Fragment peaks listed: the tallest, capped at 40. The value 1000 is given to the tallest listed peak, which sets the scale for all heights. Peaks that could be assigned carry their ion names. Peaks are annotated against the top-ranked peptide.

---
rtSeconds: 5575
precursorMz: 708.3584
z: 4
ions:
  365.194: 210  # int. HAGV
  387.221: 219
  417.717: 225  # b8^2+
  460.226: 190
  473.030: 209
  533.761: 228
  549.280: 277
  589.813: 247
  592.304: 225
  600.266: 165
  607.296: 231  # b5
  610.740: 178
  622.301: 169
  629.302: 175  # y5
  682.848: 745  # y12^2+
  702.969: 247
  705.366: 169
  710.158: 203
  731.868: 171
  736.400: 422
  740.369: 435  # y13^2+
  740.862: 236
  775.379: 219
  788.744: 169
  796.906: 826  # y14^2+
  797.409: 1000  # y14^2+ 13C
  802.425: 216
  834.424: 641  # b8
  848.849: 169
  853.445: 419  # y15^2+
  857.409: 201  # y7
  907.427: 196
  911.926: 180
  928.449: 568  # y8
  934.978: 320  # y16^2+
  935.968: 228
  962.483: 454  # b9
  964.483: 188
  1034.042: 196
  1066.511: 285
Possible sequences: {"NNIQHAGVQYILDSVIHALDQNPDR": 0.90}
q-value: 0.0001
Measured neutral mass: 2829.404 Da

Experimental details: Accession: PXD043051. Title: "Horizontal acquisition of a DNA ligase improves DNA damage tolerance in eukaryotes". The sample was sourced from Adineta vaga. Sample conditions: material: whole animal soluble protein extract. The enzyme used for digestion was trypsin. MS instrument: timsTOF Pro.